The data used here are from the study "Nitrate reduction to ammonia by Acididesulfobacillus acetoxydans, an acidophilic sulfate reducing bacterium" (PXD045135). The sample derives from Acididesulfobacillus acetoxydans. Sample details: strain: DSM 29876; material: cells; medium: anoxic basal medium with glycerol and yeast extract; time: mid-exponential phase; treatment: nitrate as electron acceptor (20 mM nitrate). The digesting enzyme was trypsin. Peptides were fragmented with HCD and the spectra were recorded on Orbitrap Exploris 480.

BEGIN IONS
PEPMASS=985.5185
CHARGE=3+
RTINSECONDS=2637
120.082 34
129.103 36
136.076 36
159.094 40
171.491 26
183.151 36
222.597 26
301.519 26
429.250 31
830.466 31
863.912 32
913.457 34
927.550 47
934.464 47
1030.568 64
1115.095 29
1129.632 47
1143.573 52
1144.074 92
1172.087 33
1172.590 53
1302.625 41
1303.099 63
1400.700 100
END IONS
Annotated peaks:
  1030.568 y9
  1129.632 y10
  913.457 b18²⁺
  863.912 b17²⁺
  830.466 y7
Likeliest peptide: LRPEGSENGSLATGEVEVVAESLDILNR, 60% or none of these, 40%
Measured neutral mass: 2953.534 Da